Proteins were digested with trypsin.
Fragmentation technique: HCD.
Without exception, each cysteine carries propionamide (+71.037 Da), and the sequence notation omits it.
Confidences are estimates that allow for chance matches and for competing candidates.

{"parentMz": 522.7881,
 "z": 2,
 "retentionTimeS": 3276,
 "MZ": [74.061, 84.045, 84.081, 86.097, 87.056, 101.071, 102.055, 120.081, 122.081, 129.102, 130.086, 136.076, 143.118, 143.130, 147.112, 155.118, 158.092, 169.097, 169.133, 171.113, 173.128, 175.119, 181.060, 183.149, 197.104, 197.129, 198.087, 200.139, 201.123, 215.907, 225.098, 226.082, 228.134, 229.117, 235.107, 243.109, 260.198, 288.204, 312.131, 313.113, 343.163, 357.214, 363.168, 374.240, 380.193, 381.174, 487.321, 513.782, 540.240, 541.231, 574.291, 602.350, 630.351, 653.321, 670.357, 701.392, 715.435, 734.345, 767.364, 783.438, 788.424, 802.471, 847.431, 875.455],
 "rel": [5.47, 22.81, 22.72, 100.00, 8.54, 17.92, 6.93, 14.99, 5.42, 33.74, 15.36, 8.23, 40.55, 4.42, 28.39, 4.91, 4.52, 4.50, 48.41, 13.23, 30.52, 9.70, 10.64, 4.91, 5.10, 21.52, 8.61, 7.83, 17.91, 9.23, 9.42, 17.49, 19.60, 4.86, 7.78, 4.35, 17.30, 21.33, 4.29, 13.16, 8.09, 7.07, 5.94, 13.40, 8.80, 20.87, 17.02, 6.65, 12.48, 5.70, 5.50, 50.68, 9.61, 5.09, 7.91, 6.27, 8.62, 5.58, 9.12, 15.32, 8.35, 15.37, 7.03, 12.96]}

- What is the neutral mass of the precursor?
  Subtract 1.00728 from the m/z and multiply the result by 2: 1043.562 Da.

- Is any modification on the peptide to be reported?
  No modification to report.

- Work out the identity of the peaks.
  147.112 y(1) +K, 260.198 y(2) +L, 374.240 y(3) +N, 487.321 y(4) +L, 602.350 y(5) +D, 715.435 y(6) +I, 802.471 y(7) +S, 243.109 b(2) +QN, 129.102 y(1)-H2O, 130.086 y(1)-NH3, 357.214 y(3)-NH3, 225.098 b(2)-H2O, 226.082 b(2)-NH3, 312.131 b(3)-H2O, 313.113 b(3)-NH3, 540.240 b(5)-H2O, 541.231 b(5)-NH3, 653.321 b(6)-H2O, 767.364 b(7)-H2O, 101.071 a(1), 513.782 precursor-H2O^2+, 173.128 internal SI-CO, 200.139 internal LN-CO, 201.123 internal SI, 228.134 internal LN, 229.117 internal ID, 343.163 internal DLN, 84.045 imm Q-NH3, 84.081 imm K-NH3, 86.097 imm L/I, 87.056 imm N

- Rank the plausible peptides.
  QNSIDLNLK
ID confidence: 0.99

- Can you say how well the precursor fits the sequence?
  Theoretical m/z 522.7878; mass error +0.5 ppm.